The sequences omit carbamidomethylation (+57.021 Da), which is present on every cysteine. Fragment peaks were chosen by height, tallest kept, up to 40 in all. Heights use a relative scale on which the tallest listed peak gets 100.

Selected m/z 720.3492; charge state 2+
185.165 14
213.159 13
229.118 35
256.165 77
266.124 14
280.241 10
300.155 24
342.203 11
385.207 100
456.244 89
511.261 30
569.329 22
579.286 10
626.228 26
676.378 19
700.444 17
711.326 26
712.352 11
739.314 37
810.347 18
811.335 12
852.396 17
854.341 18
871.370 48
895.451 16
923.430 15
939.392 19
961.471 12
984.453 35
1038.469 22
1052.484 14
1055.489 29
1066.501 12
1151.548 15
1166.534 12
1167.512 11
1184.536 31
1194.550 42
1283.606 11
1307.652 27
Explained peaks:
m/z 511.261: y4
m/z 871.370: y7 +CAE
m/z 984.453: y8 +L
m/z 1055.489: y9 +A
m/z 1184.536: y10 +E
m/z 1283.606: y11 +V
m/z 256.165: b2 +[+43.0058]-LV
m/z 385.207: b3 +E
m/z 456.244: b4 +A
m/z 569.329: b5 +L
m/z 1066.501: b9
m/z 1194.550: b10 +Q
m/z 1307.652: b11 +I
m/z 229.118: y2-NH3
m/z 854.341: y7-NH3
m/z 1038.469: y9-NH3
m/z 1166.534: y10-H2O
m/z 1167.512: y10-NH3
m/z 266.124: int HQ
m/z 300.155: int VEA
Top hit: [+43.0058]-LVEALCAEHQIN 99%
PTMs: carbamylation on the N-terminus
Elemental formula: C60H98N18O21S
Theoretical neutral mass: 1438.6875 Da
Precursor mass error: -2.5 ppm
Precursor neutral mass: 1438.684 Da
Order not fixed by the main ion series: C6-E8

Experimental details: The sample originates from Homo sapiens. Experimental condition: strain: BT-474; material: cultured breast cancer cells; extract: full proteome, hydrophilic strong anion exchange fractionation; fraction: 15. Fragmentation = HCD.